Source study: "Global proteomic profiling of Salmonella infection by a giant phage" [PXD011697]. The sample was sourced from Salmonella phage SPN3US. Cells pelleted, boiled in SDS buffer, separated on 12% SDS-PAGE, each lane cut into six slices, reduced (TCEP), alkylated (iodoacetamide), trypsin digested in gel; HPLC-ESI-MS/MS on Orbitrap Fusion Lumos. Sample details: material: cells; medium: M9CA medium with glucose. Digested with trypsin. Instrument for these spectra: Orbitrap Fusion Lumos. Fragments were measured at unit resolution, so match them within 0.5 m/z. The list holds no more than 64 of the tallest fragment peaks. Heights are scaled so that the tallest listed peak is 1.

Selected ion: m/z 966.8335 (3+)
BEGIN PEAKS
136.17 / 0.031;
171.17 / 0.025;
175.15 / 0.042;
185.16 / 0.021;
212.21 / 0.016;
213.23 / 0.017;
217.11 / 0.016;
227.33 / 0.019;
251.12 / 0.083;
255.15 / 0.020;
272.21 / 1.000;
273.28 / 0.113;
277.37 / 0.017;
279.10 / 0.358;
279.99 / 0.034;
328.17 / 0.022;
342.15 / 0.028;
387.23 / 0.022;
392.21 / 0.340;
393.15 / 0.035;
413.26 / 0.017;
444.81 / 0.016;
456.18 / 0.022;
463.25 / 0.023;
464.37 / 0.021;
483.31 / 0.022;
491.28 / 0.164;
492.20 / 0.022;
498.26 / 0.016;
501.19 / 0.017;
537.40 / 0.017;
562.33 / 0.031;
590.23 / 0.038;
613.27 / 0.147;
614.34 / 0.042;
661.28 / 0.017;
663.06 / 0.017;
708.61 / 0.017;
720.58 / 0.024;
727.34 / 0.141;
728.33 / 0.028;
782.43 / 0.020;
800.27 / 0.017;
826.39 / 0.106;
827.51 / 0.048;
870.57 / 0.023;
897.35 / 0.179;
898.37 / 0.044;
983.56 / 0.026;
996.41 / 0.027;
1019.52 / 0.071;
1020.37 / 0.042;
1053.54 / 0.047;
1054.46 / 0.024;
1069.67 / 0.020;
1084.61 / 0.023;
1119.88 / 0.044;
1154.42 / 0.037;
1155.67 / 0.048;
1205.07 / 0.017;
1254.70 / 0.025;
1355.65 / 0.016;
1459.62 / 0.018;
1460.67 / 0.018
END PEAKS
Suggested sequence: DYLVVATTRPETILGDTGVAVNPEDPR
Match confidence: tentative, 50%
Other contenders: DYLVVATTRPETLLGDTGVAVNPEDPR [tentative, 50%]
Precursor neutral mass: 2897.479 Da
Peak labels for the first candidate:
BEGIN PEAKS
136.17 / 0.031 imm. Y;
171.17 / 0.025 ?;
175.15 / 0.042 y1;
185.16 / 0.021 ?;
212.21 / 0.016 ?;
213.23 / 0.017 ?;
217.11 / 0.016 ?;
227.33 / 0.019 ?;
251.12 / 0.083 a2;
255.15 / 0.020 y2-NH3;
272.21 / 1.000 y2;
273.28 / 0.113 ?;
277.37 / 0.017 ?;
279.10 / 0.358 b2;
279.99 / 0.034 ?;
328.17 / 0.022 ?;
342.15 / 0.028 ?;
387.23 / 0.022 y3;
392.21 / 0.340 b3;
393.15 / 0.035 b3 iso1;
413.26 / 0.017 ?;
444.81 / 0.016 ?;
456.18 / 0.022 ?;
463.25 / 0.023 a4;
464.37 / 0.021 ?;
483.31 / 0.022 ?;
491.28 / 0.164 b4;
492.20 / 0.022 b4 iso1;
498.26 / 0.016 ?;
501.19 / 0.017 ?;
537.40 / 0.017 ?;
562.33 / 0.031 a5;
590.23 / 0.038 b5;
613.27 / 0.147 y5;
614.34 / 0.042 y5 iso1;
661.28 / 0.017 ?;
663.06 / 0.017 ?;
708.61 / 0.017 ?;
720.58 / 0.024 y14²⁺;
727.34 / 0.141 y6;
728.33 / 0.028 y6 iso1;
782.43 / 0.020 ?;
800.27 / 0.017 ?;
826.39 / 0.106 y7;
827.51 / 0.048 ?;
870.57 / 0.023 ?;
897.35 / 0.179 y8;
898.37 / 0.044 y8 iso1;
983.56 / 0.026 ?;
996.41 / 0.027 y9;
1019.52 / 0.071 b9;
1020.37 / 0.042 b9 iso1;
1053.54 / 0.047 y10;
1054.46 / 0.024 y10 iso1;
1069.67 / 0.020 ?;
1084.61 / 0.023 ?;
1119.88 / 0.044 ?;
1154.42 / 0.037 ?;
1155.67 / 0.048 ?;
1205.07 / 0.017 ?;
1254.70 / 0.025 ?;
1355.65 / 0.016 ?;
1459.62 / 0.018 ?;
1460.67 / 0.018 ?
END PEAKS